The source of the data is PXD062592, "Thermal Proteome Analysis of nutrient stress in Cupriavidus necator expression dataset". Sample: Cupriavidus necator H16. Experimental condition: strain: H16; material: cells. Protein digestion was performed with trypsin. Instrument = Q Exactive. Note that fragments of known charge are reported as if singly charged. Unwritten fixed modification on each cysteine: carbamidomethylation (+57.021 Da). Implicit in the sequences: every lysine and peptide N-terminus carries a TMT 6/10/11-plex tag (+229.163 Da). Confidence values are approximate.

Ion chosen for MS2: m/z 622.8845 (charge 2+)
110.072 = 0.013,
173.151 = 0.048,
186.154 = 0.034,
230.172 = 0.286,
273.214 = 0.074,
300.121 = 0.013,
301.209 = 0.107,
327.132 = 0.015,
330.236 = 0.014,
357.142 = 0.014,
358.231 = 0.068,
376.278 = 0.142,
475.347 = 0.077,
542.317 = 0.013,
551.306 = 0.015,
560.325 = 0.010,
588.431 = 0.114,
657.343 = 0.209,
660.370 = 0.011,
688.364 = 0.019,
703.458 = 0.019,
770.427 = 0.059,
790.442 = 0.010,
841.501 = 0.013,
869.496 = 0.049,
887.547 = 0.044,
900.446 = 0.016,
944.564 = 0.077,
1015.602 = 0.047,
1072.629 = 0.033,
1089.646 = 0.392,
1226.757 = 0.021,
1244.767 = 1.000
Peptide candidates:
- AGPSDIVK, probability 99%
Formula: C50[13C]8H99N11[15N]2O16 | Theoretical neutral mass: 1243.7542 Da | Mass error: +0.2 ppm | Matched intensity: 78% | Bonds covered: 6 of 7
Fragment assignments: 376.278 is y_1 | 475.347 is y_2 | 588.431 is y_3 | 703.458 is y_4 | 887.547 is y_6 | 944.564 is y_7 | 301.209 is b_1 | 358.231 is b_2 | 542.317 is b_4 | 657.343 is b_5 | 770.427 is b_6 | 869.496 is b_7 | 273.214 is a_1 | 330.236 is a_2 | 841.501 is a_7 | 1244.767 is precursor | 300.121 is internal PSD | 357.142 is internal GPSD | 230.172 is whole tag